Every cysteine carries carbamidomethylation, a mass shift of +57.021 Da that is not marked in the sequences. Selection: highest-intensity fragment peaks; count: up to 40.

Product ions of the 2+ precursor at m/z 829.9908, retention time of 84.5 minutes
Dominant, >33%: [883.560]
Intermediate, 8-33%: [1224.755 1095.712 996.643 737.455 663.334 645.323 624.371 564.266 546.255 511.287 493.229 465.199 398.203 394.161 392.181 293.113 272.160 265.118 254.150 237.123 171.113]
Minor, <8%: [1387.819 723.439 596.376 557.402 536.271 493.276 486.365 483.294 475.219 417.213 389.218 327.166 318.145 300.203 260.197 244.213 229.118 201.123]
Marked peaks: 171.113 (b2), 201.123 (internal EV-28), 229.118 (internal EV), 237.123 (internal TY-28), 254.150 (b3-18), 260.197 (y2), 265.118 (internal TY), 272.160 (b3), 293.113 (internal YE), 327.166 (internal PSAA), 392.181 (internal YEV), 394.161 (internal TYE), 398.203 (internal PSAAA), 417.213 (b4-18), 465.199 (internal ATYE), 486.365 (y4), 493.229 (internal TYEV), 511.287 (internal PSAAAL), 536.271 (a5), 546.255 (b5-18), 557.402 (y5), 564.266 (b5), 645.323 (b6-18), 663.334 (b6), 883.560 (y9), 996.643 (y10), 1095.712 (y11), 1224.755 (y12), 1387.819 (y13)
Candidate: VATYEVIPSAAALILK, very high
Elemental formula: C78H131N17O22
Calculated monoisotopic mass: 1657.9655 Da
Backbone bonds with an ion: 9 of 15
Species: Entamoeba histolytica
Precursor neutral mass: 1657.967 Da
Order taken from the database: V1-A2, P8-A11, L15-K16

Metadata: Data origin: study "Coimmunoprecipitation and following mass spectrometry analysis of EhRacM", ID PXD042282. The sample derives from Entamoeba histolytica HM-1:IMSS. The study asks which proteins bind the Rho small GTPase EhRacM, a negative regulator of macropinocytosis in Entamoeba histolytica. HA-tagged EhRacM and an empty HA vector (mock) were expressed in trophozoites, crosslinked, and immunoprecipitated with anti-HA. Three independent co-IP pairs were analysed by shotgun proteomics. The sample: strain: HM-1:IMSS; material: trophozoites; genotype: empty vector (pEhEx-HA mock); treatment: DSP crosslinking; medium: BIS medium; extract: anti-HA co-immunoprecipitation eluate. Proteins were cut into peptides with trypsin. The instrument in this experiment was Orbitrap Fusion Lumos.